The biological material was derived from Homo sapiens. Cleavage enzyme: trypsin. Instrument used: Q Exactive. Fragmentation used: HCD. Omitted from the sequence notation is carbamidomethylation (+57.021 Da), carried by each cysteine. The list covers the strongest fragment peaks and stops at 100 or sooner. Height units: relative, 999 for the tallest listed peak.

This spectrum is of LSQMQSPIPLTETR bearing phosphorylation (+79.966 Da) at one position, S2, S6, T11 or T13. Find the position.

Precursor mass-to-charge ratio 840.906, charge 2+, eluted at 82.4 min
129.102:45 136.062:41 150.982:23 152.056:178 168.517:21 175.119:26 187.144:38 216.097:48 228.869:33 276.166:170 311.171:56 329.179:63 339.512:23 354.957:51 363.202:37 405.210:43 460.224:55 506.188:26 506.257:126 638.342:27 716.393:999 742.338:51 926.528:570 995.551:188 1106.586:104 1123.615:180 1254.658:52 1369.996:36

Localized to S6: LSQMQS[+79.9663]PIPLTETR. There is a fit between b3 at 329.179 and b4 at 460.224 and S6, and none between b3 at 329.179 and b4 at 460.224 and S2. The site that agrees with y4 at 506.257, y6 at 716.393 and y8 at 926.528 is S6 and not T11. The ions y2 at 276.166, y6 at 716.393 and y8 at 926.528 fit S6 and not T13.

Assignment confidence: confident, 99%
Peak annotations: 175.119 (y1) | 276.166 (y2) | 405.210 (y3) | 506.257 (y4) | 716.393 (y6) | 926.528 (y8) | 329.179 (b3) | 460.224 (b4) | 995.551 (y9-H3PO4) | 1123.615 (y10-H3PO4) | 1254.658 (y11-H3PO4) | 311.171 (b3-H2O) | 216.097 (internal SQ)